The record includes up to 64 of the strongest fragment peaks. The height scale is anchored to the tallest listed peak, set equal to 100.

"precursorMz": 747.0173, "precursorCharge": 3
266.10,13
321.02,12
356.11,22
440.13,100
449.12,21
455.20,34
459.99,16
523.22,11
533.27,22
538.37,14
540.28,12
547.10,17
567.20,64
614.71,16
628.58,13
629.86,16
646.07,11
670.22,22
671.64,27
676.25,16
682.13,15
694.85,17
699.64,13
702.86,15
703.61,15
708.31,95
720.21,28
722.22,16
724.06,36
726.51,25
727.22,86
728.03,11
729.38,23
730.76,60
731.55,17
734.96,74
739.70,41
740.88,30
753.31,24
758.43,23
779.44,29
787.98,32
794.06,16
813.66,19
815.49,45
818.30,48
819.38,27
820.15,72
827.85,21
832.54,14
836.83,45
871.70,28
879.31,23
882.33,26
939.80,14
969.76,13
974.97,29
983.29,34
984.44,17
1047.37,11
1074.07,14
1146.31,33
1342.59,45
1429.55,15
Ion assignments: 449.12 is b5^2+ or b6-98^2+ | 455.20 is b2-98 | 567.20 is y5 | 670.22 is b9-18^2+ | 671.64 is y12^2+ | 682.13 is y6 | 694.85 is b10-98^2+ | 722.22 is b3-17 | 730.76 is b11-98^2+ | 734.96 is b10-18^2+ | 753.31 is y7 | 779.44 is b11^2+ | 787.98 is b12-98^2+ | 827.85 is b12-18^2+ | 836.83 is b12^2+ | 879.31 is b5-18 | 882.33 is y8 | 983.29 is y9 | 984.44 is y9 M+1 | 1146.31 is y10 | 1342.59 is y12 | 1429.55 is y13
Sequences that fit:
- (tmt)-RS(ph)WASPVYTEADGTFSR | possible, 60%
- (tmt)-RSWAS(ph)PVYTEADGTFSR | unlikely, 35%

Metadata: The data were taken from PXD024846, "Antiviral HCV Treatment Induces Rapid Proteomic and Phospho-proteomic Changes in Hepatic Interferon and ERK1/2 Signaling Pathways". The specimen is from Homo sapiens. Sample conditions: material: liver biopsy; clinical group: chronic hepatitis C virus infection; treatment: before and after direct-acting antiviral therapy mixed in TMT plex. The mass spectrometer was Orbitrap Fusion. MS2 resolution: low (0.5 m/z tolerance).